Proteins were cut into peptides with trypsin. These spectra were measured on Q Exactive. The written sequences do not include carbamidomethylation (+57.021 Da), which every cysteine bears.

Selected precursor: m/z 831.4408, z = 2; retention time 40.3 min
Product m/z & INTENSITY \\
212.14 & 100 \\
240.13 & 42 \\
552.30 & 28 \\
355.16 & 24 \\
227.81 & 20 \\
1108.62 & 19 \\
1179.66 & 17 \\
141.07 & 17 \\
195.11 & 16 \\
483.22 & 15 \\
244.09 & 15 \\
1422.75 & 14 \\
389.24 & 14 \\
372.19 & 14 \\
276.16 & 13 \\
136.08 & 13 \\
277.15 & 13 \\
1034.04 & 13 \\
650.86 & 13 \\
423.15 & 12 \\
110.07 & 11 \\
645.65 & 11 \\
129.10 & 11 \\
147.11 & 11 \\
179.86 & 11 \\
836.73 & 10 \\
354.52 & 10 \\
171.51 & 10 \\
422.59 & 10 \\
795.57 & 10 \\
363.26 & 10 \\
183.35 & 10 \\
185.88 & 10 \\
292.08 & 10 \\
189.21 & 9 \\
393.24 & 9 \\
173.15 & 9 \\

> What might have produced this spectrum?
1. (+26)-NVDQASGSVLLYLEK: good, 85%

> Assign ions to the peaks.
[(129.10, "y1-18"), (136.08, "imm(Y)"), (141.07, "b1"), (147.11, "y1"), (212.14, "a2"), (240.13, "b2"), (244.09, "internal-DQ"), (276.16, "y2"), (277.15, "internal-LY"), (355.16, "b3"), (389.24, "y3"), (483.22, "b4"), (552.30, "y4"), (1108.62, "y10"), (1179.66, "y11"), (1422.75, "y13")]

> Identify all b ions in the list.
b1, b2, b3 and b4.

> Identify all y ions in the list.
y1, y2, y3, y4, y10, y11 and y13.